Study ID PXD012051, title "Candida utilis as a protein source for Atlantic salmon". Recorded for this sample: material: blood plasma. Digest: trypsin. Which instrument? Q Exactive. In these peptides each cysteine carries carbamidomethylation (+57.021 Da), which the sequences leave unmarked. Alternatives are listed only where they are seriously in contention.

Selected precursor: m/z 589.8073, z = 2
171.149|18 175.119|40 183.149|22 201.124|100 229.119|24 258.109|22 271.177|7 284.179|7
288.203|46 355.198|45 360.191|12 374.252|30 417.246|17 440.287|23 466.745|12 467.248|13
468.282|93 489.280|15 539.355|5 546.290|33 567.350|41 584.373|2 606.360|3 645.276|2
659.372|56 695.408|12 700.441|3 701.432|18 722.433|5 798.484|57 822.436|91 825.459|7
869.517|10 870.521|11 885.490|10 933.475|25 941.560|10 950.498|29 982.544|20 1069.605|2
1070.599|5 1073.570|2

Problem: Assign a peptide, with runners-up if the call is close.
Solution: DLQYLEELR (firm, 99%)

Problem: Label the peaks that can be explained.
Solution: y1 at 175.119 | a2 at 201.124 | b2 at 229.119 | y2-17 at 271.177 | y2 at 288.203 | y3 at 417.246 | y7-18^2 at 466.745 | y7-18^2 13C at 467.248 | y4 at 546.290 | y5 at 659.372 | y6 at 822.436 | y7-17 at 933.475 | y7 at 950.498

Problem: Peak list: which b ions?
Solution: b2.